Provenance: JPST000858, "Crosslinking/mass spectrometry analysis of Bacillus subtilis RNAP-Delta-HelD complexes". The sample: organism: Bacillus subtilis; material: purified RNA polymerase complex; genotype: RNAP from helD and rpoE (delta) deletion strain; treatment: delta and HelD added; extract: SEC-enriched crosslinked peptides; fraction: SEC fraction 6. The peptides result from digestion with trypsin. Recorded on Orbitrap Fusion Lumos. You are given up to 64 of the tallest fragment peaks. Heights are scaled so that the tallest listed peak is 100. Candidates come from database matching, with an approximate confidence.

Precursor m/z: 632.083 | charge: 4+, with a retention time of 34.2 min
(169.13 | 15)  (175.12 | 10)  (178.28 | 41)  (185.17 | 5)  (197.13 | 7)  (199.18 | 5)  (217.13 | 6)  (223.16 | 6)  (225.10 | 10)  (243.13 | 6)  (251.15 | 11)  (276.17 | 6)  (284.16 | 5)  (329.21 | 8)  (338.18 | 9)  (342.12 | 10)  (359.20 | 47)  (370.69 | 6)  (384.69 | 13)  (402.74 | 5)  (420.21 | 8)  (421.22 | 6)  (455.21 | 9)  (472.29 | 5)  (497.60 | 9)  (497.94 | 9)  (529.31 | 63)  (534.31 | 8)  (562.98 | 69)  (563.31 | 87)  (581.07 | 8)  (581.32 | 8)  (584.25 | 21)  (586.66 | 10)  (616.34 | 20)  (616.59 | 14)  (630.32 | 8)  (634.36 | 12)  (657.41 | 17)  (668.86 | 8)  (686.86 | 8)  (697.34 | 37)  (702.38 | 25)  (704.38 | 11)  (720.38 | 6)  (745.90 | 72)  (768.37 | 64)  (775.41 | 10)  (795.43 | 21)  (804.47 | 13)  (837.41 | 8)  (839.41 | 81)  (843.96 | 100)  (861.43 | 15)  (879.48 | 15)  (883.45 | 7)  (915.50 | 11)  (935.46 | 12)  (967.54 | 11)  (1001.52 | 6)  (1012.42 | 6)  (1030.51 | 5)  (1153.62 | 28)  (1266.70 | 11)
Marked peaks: PV-28 internal (169.13); y1 (175.12); PV internal (197.13); HI-28 internal (223.16); SH internal (225.10); IE internal (243.13); HI internal (251.15); FK internal (276.17); PVS internal (284.16); y6^2 (329.21); SHI internal (338.18); b3 (342.12); y3 (359.20); b7^2 (384.69); y7^2 (402.74); b8^2 (420.21); PVSH internal (421.22); b4 (455.21); y4 (472.29); y12^3 (497.60); y12^3 13C (497.94); y5 (529.31); PVSHI internal (534.31); y14^3 (562.98); y14^3 13C (563.31); y20^4 (581.07); y20^4 13C (581.32); b5 (584.25); y15^3 (586.66); b12^2 (630.32); y6 (657.41); b13^2 (686.86); b6 (697.34); y11^2 (702.38); b7-64 (704.38); PVSHIW internal (720.38); y12^2 (745.90); b7 (768.37); b8-64 (775.41); y13^2 (795.43); y7 (804.47); b8 (839.41); y14^2 (843.96); b15^2 (861.43); y15^2 (879.48); y8 (967.54); y9 (1153.62); y10 (1266.70)
Best candidate: M(ox)GHIELAAPVSHIWYFKGIPSR 98%
PTMs: oxidation on M1
Monoisotopic mass: 2524.3049 Da
Intensity explained: 86%
Bonds covered: 19 of 21
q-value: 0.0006
Stretches of unproven order: M1-G2, P20-S21